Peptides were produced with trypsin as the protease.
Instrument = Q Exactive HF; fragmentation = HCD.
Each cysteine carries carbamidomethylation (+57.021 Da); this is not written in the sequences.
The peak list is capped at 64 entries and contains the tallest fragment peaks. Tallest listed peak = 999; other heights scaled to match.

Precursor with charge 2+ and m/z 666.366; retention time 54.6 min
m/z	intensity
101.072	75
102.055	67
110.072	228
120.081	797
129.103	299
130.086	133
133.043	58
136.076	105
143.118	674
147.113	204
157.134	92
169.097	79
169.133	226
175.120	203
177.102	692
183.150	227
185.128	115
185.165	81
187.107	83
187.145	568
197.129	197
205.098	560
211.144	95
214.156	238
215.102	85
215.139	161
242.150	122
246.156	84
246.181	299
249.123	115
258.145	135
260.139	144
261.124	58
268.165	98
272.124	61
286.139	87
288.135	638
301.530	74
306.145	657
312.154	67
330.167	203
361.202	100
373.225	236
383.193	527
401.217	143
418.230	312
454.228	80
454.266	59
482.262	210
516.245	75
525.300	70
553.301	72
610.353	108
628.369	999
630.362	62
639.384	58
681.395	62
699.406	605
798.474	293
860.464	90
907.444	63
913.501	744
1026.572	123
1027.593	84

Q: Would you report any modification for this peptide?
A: The answer is no.

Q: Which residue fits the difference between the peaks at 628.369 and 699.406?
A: The gap amounts to 71.037; the matching residue is alanine (A) at residue mass 71.037.

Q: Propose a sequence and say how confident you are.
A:
  GFTIDVAPIGDVK (99%)

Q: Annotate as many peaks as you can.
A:
y6: 628.369
imm F: 120.081
y9: 913.501
a2: 177.102
b3: 306.145
b3-H2O: 288.135
y7: 699.406
int TI-CO: 187.145
b2: 205.098
int DVAP: 383.193
y4: 418.230
y1-H2O: 129.103
y2: 246.181
y8: 798.474
int PI-CO: 183.150
int PIGDV: 482.262
y1: 147.113
int TID: 330.167
int TI-H2O: 197.129
int TI: 215.139
b4-H2O: 401.217
y1-NH3: 130.086
int FT: 249.123
y6-H2O: 610.353
int VAP: 268.165
int PI: 211.144
int DVA: 286.139
int DV: 215.102
int DV-CO: 187.107
int AP: 169.097
b5-H2O: 516.245
int TID-H2O: 312.154
y7-H2O: 681.395
int GDV: 272.124

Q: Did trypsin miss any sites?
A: It has none.

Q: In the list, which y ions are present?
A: y1, y2, y4, y6, y7, y8 and y9.